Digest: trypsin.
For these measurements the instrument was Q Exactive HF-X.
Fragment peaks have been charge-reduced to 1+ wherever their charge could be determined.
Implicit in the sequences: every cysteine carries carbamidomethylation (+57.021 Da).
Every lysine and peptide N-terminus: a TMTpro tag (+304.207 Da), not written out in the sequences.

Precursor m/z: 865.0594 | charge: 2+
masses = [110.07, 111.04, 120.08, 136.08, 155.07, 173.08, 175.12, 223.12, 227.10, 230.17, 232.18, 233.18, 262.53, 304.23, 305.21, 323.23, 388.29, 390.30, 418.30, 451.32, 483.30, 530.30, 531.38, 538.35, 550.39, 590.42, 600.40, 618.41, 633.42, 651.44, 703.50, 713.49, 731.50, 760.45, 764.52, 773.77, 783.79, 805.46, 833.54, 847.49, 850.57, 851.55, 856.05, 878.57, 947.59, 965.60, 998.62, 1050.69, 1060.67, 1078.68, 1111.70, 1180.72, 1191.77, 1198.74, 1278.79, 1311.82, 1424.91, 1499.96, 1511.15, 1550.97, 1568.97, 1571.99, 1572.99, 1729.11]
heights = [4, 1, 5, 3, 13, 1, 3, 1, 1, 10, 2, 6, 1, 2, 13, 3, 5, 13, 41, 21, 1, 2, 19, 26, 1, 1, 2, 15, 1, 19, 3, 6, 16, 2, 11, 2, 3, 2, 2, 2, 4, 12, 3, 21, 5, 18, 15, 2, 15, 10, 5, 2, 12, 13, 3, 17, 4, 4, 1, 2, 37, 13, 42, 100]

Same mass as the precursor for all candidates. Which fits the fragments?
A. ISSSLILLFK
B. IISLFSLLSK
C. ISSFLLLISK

Option B: IISLFSLLSK.

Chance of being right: 99%
What each peak is:
1729.11 → p
418.30 → b1
538.35 → y2
451.32 → y1
878.57 → b5
651.44 → y3
531.38 → b2
965.60 → b6
1311.82 → y9
731.50 → b4
998.62 → y6
1060.67 → b7-H2O
618.41 → b3
390.30 → a1
1198.74 → y8
305.21 → tag ion
1191.77 → b8
851.55 → y5
764.52 → y4
1078.68 → b7
713.49 → b4-H2O
120.08 → immonium F
1111.70 → y7
947.59 → b6-H2O
850.57 → a5
1278.79 → b9
703.50 → a4
856.05 → p-H2O++
600.40 → b3-H2O
1050.69 → a7
833.54 → y5-H2O
1180.72 → y8-H2O
590.42 → a3
633.42 → y3-H2O